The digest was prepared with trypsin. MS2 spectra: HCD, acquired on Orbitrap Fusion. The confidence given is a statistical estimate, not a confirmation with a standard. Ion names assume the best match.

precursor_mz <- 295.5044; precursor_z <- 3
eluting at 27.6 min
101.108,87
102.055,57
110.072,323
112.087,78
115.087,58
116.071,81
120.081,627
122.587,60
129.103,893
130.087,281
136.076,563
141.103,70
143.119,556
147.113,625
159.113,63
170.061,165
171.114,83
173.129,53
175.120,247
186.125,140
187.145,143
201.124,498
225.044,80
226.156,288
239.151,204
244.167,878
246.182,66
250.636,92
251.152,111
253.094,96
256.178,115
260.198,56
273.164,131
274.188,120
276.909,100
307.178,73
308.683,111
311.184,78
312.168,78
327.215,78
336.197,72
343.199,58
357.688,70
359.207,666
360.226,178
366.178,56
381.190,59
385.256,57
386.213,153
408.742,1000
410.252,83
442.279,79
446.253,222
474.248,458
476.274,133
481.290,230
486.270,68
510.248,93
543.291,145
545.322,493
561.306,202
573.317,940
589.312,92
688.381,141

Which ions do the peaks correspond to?
mz,ion
147.113,y(1)
244.167,y(2)
122.587,y(2)²⁺
386.213,y(6)²⁺
251.152,b(2)
366.178,b(3)
129.103,y(1)-H2O
130.087,y(1)-NH3
226.156,y(2)-H2O
312.168,b(5)-H2O²⁺
381.190,int. HDK
101.108,Imm-K
110.072,Imm-H
120.081,Imm-F

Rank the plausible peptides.
LHDKFPK
Assignment confidence: almost certain, 98%

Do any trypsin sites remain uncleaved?
Number missed: 1, directly after K4.

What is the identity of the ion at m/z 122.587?
m/z: 122.587 | Ion: y(2)²⁺ | Description: the last 2 residues (PK), charge 2+